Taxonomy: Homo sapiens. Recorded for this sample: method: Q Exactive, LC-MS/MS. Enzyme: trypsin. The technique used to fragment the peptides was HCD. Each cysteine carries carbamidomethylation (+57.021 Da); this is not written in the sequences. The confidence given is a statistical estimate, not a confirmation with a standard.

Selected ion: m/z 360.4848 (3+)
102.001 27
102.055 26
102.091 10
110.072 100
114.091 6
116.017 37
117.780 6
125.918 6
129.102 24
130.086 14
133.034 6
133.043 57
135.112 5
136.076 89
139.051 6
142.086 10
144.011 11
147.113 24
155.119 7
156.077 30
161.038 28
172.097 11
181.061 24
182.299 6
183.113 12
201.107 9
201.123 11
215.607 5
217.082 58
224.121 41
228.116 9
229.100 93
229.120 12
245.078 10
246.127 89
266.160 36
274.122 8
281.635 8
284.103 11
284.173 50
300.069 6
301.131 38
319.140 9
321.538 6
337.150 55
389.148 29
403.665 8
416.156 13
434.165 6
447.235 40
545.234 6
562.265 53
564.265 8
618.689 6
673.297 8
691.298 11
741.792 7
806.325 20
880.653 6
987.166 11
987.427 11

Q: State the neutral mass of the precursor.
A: That works out to 1078.433 Da: (m/z − 1.00728) × 3.

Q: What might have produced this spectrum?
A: CLDEN[Deamidated]YHK
Match confidence: 0.90

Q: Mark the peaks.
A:
y1: 147.113
y2: 284.173
y3: 447.235
y3^2: 224.121
y4: 562.265
y4^2: 281.635
y5: 691.298
y6: 806.325
y6^2: 403.665
b2: 274.122
b3: 389.148
y1-H2O: 129.102
y1-NH3: 130.086
y2-H2O: 266.160
y3-NH3^2: 215.607
y4-NH3: 545.234
y5-H2O: 673.297
y5-H2O^2: 337.150
a1: 133.043
a2: 246.127
internal LD-CO: 201.123
internal DE-CO: 217.082
internal LD: 229.120
internal DE: 245.078
internal YH: 301.131
internal N[Deamidated]YH: 416.156
imm. E: 102.055
imm. H: 110.072
imm. Y: 136.076

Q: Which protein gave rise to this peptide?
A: Homogentisate 1,2-dioxygenase (HGD, Q93099), residues 418 to 425.

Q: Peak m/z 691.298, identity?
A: m/z: 691.298 | Ion: y5 | Description: the last 5 residues (ENYHK), charge 1+

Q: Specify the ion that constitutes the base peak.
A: m/z 110.072 is due to imm. H, that is, the immonium ion of histidine.

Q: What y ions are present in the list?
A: y1, y2, y3, y4, y5 and y6.